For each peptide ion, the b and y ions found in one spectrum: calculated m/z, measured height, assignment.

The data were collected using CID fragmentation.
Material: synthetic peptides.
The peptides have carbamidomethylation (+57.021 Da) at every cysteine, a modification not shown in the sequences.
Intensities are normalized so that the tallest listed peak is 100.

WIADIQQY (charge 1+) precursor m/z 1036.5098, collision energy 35
300.171	5	b2
310.140	4	y2
371.208	2	b3
438.198	17	y3
486.235	23	b4
551.282	7	y4
599.319	29	b5
666.309	7	y5
727.377	46	b6
737.346	21	y6
855.436	100	b7

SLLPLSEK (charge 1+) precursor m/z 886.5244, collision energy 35
363.187	11	y3
411.260	2	b4
476.271	3	y4
524.344	2	b5
573.324	100	y5
611.376	3	b6
686.408	16	y6
740.419	4	b7

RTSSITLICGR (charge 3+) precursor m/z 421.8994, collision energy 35
129.582	8	b2^2+
175.119	4	y1
196.589	4	y3^2+
216.614	2	b4^2+
232.140	14	y2
253.131	24	y4^2+
258.156	2	b2
273.156	2	b5^2+
309.673	38	y5^2+
323.680	36	b6^2+
345.188	2	b3
360.197	46	y6^2+
380.222	61	b7^2+
392.171	74	y3
416.739	5	y7^2+
432.220	6	b4
436.764	52	b8^2+
460.255	2	y8^2+
503.771	8	y9^2+
505.255	100	y4
516.779	11	b9^2+
545.304	30	b5
554.295	2	y10^2+
618.339	27	y5
646.352	32	b6
719.387	6	y6
759.436	24	b7

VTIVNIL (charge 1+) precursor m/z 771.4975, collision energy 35
314.207	3	b3
359.229	2	y3
413.276	6	b4
458.297	4	y4
527.319	12	b5
571.381	3	y5
640.403	100	b6

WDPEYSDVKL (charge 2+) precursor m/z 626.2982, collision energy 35
260.197	4	y2
302.114	30	b2
359.265	13	y3
474.292	4	y4
475.745	83	y8^2+
560.751	17	b9^2+
561.324	22	y5
691.272	4	b5
724.388	4	y6
893.331	17	b7
950.483	100	y8
992.400	9	b8

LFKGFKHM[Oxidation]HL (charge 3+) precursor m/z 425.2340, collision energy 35
132.102	3	y1
261.160	6	b2
269.161	2	y2
277.131	15	y4^2+
341.179	1	y5^2+
361.223	7	b6^2+
389.255	4	b3
414.713	2	y6^2+
416.196	7	y3
443.224	17	y7^2+
446.276	1	b4
503.271	2	b8^2+
507.271	49	y8^2+
553.255	8	y4
571.800	45	b9^2+
580.805	100	y9^2+
593.345	3	b5
721.440	6	b6
885.440	1	y7

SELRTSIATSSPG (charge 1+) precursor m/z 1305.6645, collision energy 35
486.267	1	b4
858.468	1	b8
959.516	2	b9
976.506	2	y10
1046.548	2	b10
1089.590	100	y11
1133.580	5	b11
1230.632	3	b12

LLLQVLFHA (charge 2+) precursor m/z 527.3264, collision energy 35
227.175	22	b2
340.259	7	b3
357.700	2	y6^2+
374.182	17	y3
414.242	43	y7^2+
468.318	15	b4
470.784	32	y8^2+
482.803	100	b8^2+
487.266	31	y4
567.386	12	b5
586.335	20	y5
680.471	14	b6
714.393	21	y6
827.477	61	y7
940.561	1	y8

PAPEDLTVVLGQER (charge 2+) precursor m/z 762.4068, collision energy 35
304.162	1	y2
395.193	2	b4
432.220	3	y3
489.242	27	y4
510.219	5	b5
602.326	17	y5
623.304	4	b6
678.362	100	y12^2+
701.394	24	y6
713.880	5	y13^2+
724.351	2	b7
800.462	13	y7
823.420	4	b8
901.510	16	y8
922.488	5	b9
1014.594	10	y9
1035.572	8	b10
1092.594	1	b11
1129.621	6	y10
1258.664	1	y11
1355.717	9	y12